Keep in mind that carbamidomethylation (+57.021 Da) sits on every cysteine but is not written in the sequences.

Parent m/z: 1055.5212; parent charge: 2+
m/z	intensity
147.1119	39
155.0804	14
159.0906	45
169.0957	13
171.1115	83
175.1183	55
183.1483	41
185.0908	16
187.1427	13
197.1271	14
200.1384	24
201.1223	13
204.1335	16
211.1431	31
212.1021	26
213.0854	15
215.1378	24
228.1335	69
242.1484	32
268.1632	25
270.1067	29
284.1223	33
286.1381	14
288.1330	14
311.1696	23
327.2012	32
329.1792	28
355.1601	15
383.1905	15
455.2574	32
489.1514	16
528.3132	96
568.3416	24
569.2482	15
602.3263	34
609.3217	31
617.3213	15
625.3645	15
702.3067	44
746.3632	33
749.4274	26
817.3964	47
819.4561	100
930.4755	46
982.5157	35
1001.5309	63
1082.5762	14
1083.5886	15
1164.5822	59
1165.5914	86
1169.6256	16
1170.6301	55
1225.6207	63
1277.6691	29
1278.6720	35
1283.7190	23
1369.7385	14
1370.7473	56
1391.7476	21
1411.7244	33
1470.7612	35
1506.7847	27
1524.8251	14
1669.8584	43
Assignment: VADSTMDLLYALAEQQDVK
Certainty: very high, 99%
Mods: none; Calculated monoisotopic mass: 2109.0300 Da; Precursor error: -1.0 ppm; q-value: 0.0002; Measured neutral mass: 2109.028 Da; Order not fixed by the main ion series: V1-A2, S4-L8, Y10-A11, Q15-V18
Assignments:
y1	147.1119
b2	171.1115
b3	286.1381
b4-H2O	355.1601
y5	617.3213
y6	746.3632
y7	817.3964
y8	930.4755
y10	1164.5822
y11	1277.6691
y11 isotope	1278.6720

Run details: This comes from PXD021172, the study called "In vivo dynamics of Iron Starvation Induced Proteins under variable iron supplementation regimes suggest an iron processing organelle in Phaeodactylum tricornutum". The material is from Phaeodactylum tricornutum. Conditions of this sample: material: cells. Proteins were cut into peptides with trypsin. Acquired on Q Exactive Plus.